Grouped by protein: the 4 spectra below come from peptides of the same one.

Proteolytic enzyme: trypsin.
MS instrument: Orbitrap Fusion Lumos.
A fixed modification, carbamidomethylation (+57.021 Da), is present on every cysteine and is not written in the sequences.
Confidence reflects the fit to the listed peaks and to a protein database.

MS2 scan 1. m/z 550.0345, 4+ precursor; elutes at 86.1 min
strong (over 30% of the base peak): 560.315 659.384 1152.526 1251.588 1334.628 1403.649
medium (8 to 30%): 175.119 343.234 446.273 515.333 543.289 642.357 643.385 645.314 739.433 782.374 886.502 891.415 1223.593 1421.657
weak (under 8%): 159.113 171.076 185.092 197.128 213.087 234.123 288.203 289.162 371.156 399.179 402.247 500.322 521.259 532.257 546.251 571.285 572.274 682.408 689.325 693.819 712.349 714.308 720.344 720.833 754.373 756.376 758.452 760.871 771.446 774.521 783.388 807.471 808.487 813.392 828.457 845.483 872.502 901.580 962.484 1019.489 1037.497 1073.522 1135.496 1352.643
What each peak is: y1+ +R = 175.119; y2+ +I = 288.203; y4+ +GT = 446.273; y5+ +N = 560.315; y6+ +V = 659.384; y7+ +V = 758.452; y8+ +S = 845.483; b3+ +NFH = 399.179; b4+ +F = 546.251; b5+ +V = 645.314; b6+ +H = 782.374; b9+ +PSA = 1037.497; b10+ +D = 1152.526; b11+ +V = 1251.588; b12+ +T = 1352.643; b13++ +S = 720.344; y5-NH3+ = 543.289; y6-NH3+ = 642.357; y8-NH3+ = 828.457; b9-H2O+ = 1019.489; b10-NH3+ = 1135.496; b12-H2O+ = 1334.628; b13-H2O+ = 1421.657; b14-H2O++ = 760.871; a2+ = 234.123; a6+ = 754.373; a11+ = 1223.593; int PS = 185.092; int PSAD = 371.156; int HFVH = 521.259
Best match: NFHFVHPSADVTSVVNGTIR (confidence 0.99)

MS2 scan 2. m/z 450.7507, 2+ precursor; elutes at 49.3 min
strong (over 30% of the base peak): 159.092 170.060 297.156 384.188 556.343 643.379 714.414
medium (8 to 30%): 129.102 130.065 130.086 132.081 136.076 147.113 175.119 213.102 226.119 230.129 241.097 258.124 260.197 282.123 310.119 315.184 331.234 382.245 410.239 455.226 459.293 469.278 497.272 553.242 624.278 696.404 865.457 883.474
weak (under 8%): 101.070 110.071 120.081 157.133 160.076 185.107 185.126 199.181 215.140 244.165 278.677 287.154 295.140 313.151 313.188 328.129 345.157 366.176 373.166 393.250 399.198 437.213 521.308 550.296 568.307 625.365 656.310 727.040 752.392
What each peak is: y1+ +K = 147.113; y2+ +I = 260.197; y3+ +A = 331.234; y4+ +Q = 459.293; y5+ +P = 556.343; y5++ = 278.677; y6+ +S = 643.379; y7+ +A = 714.414; b2+ +WA = 258.124; b3+ +S = 345.157; y1-H2O+ = 129.102; y1-NH3+ = 130.086; y6-H2O+ = 625.365; y6-H2O++ = 313.188; y7-H2O+ = 696.404; b5-NH3+ = 553.242; b6-NH3+ = 624.278; a2+ = 230.129; int PQ = 226.119; int SPQ-H2O = 295.140; int PQA = 297.156; int SPQ = 313.151; int ASPQ = 384.188; int PQAI = 410.239; Imm-Q = 101.070; Imm-W = 159.092
Best match: WASPQAIK (confidence 0.99)

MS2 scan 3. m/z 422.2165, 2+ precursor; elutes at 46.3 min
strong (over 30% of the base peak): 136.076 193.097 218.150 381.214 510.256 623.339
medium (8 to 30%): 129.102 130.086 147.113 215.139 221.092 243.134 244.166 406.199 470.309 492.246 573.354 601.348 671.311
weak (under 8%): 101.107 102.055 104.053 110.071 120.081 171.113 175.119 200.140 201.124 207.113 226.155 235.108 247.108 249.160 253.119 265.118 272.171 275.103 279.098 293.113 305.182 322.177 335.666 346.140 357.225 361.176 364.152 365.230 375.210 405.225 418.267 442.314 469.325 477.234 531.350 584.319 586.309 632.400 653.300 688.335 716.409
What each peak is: y1+ +K = 147.113; y2+ +A = 218.150; y3+ +Y = 381.214; y4+ +E = 510.256; y5+ +I = 623.339; b2+ +GY = 221.092; y1-H2O+ = 129.102; y1-NH3+ = 130.086; y2-H2O+ = 200.140; y2-NH3+ = 201.124; y4-H2O+ = 492.246; a2+ = 193.097; int YA-CO = 207.113; int IE-CO = 215.139; int YA = 235.108; int IE = 243.134; int EY-CO = 265.118; int EY-H2O = 275.103; int EY = 293.113; int EYA-H2O = 346.140; int EYA = 364.152; int YIE = 406.199; int IEYA = 477.234; Imm-K = 101.107; Imm-E = 102.055; Imm-Y = 136.076
Best match: GYIEYAK (confidence 0.99)

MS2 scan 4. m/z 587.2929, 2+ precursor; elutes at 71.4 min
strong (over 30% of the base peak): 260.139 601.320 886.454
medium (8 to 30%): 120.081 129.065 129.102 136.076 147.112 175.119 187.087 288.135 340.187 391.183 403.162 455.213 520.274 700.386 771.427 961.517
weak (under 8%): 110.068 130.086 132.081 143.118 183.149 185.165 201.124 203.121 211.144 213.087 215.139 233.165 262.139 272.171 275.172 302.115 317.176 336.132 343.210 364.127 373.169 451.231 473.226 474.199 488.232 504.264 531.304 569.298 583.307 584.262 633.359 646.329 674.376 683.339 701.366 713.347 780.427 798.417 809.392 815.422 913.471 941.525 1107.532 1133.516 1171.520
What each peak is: y1+ +K = 147.112; y2+ +D = 262.139; y3+ +E = 391.183; y4+ +L = 504.264; y5+ +P = 601.320; y6+ +V = 700.386; y7+ +A = 771.427; y8+ +D = 886.454; b2+ +TW = 288.135; b3+ +D = 403.162; b4+ +A = 474.199; y1-H2O+ = 129.102; y1-NH3+ = 130.086; y3-H2O+ = 373.169; y5-H2O+ = 583.307; a2+ = 260.139; int PL-CO = 183.149; int PL = 211.144; int WD = 302.115; int PLE = 340.187; int PLED = 455.213
Best match: TWDAVPLEDK (confidence 0.99)

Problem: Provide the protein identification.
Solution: Multifunctional fusion protein (g.33760, A0A1B6GJ23, Cuerna arida).

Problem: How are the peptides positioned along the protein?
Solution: TWDAVPLEDK (120-129), NFHFVHPSADVTSVVNGTIR (326-345), GYIEYAK (408-414), WASPQAIK (547-554).

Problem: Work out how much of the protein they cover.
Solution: A total of 45 of 569 residues (8%).